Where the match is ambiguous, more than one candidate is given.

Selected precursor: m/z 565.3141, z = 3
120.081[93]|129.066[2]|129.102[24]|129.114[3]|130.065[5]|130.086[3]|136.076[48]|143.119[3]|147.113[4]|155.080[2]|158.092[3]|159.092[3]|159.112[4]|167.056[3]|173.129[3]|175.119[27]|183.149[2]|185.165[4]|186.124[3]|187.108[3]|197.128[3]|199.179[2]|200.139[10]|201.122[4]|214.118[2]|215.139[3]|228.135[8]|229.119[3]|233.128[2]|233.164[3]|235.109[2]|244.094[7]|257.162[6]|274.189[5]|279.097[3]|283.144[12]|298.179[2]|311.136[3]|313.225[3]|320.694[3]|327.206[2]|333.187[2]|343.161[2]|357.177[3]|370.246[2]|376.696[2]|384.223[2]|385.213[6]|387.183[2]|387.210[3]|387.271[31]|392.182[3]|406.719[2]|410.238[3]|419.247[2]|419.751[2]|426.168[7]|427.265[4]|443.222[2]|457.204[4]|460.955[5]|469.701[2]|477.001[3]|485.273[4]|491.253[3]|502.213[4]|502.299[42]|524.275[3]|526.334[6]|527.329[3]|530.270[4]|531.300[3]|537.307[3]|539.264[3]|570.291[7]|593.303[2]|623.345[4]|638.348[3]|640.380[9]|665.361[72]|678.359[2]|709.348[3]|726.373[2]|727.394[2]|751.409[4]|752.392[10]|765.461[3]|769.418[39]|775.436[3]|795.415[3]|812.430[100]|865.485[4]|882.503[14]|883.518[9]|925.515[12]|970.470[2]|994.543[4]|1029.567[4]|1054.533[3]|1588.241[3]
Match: AKINVNEIFYDLVR, near certain, 98%
Modifications: none
Formula: C78H124N20O22
Precursor error: +0.3 ppm
Neutral mass: 1692.920 Da
Residues the ladder does not order: A1-K2
Assignments: 175.119 y1, 274.189 y2, 387.271 y3, 502.299 y4, 665.361 y5, 333.187 y5^2, 812.430 y6, 406.719 y6^2, 925.515 y7, 200.139 b2, 313.225 b3, 427.265 b4, 526.334 b5, 640.380 b6, 320.694 b6^2, 769.418 b7, 385.213 b7^2, 882.503 b8, 1029.567 b9, 158.092 y1-NH3, 257.162 y2-NH3, 370.246 y3-NH3, 485.273 y4-NH3, 410.238 b4-NH3, 623.345 b6-NH3, 751.409 b7-H2O, 752.392 b7-NH3, 376.696 b7-NH3^2, 865.485 b8-NH3, 186.124 int. NV-CO, 201.122 int. DL-CO, 214.118 int. NV, 228.135 int. IN, 229.119 int. DL, 244.094 int. NE, 279.097 int. YD, 283.144 int. FY-CO, 311.136 int. FY, 343.161 int. VNE, 357.177 int. NEI, 392.182 int. YDL, 426.168 int. FYD, 457.204 int. NVNE, 491.253 int. YDLV, 120.081 F immonium, 129.114 R immonium, 136.076 Y immonium

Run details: The digesting enzyme was trypsin. Instrument | Q Exactive HF.